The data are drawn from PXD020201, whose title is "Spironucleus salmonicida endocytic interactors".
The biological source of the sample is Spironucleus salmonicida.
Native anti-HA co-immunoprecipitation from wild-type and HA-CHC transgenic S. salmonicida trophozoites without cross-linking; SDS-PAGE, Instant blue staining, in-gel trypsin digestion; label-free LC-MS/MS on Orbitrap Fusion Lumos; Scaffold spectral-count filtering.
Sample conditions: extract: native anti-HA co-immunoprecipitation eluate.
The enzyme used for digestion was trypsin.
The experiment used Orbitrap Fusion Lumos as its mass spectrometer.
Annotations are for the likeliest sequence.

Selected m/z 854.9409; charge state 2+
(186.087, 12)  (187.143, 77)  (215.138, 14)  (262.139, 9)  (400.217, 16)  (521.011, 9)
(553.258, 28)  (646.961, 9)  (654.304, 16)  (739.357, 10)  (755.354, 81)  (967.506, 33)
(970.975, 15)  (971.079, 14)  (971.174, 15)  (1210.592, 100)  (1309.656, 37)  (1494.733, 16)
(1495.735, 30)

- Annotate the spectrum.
  * 262.139 = y2 +DK
* 553.258 = y4 +YQ
* 654.304 = y5 +T
* 755.354 = y6 +T
* 967.506 = y8 +LV
* 1210.592 = y10 +NE
* 1309.656 = y11 +V
* 1494.733 = y13 +GQ
* 215.138 = b2 +TI
* 400.217 = b4 +GQ
* 739.357 = y13-17^2
* 187.143 = a2
* 186.087 = internal GQ

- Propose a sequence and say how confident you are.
  1) TIGQVNELVTTYQDK | 99%

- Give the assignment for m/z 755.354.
  The peak at m/z 755.354 is assigned to y6, which represents the last 6 residues (TTYQDK), charge 1+.